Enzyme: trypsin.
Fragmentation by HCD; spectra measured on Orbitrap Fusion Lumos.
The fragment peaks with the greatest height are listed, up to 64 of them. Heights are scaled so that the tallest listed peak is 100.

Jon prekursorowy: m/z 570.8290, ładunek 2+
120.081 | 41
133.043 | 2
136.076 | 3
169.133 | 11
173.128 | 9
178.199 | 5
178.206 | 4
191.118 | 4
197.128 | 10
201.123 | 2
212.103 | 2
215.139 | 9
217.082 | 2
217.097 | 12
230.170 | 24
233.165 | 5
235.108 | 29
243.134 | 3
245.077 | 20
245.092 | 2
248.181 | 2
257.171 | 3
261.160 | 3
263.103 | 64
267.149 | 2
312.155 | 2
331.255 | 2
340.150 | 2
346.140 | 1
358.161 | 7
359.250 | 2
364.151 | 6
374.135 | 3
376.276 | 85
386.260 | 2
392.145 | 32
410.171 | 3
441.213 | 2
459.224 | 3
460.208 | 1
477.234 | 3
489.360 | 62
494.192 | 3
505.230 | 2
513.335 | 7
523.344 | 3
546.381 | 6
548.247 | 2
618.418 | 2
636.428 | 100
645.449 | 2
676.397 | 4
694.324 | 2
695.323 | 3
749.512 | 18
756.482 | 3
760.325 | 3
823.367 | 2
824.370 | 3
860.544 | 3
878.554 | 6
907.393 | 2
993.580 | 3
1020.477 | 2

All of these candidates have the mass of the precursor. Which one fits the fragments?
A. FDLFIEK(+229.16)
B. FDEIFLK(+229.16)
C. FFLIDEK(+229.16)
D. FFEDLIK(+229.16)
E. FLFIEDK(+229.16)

FDEIFLK(+229.16), choice B. Matched ions (b and y): 4 for A, 9 for B, 2 for C, 3 for D and 3 for E.

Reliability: near certain
Annotated peaks:
376.276 y1+
489.360 y2+
636.428 y3+
749.512 y4+
878.554 y5+
993.580 y6+
263.103 b2+
392.145 b3+
505.230 b4+
359.250 y1-NH3+
618.418 y3-H2O+
860.544 y5-H2O+
245.092 b2-H2O+
374.135 b3-H2O+
235.108 a2+
364.151 a3+
477.234 a4+
215.139 int. EI-CO
217.082 int. DE-CO
233.165 int. IF-CO
243.134 int. EI
245.077 int. DE
261.160 int. IF
340.150 int. DEI-H2O
358.161 int. DEI
120.081 immonium F
230.170 tag ion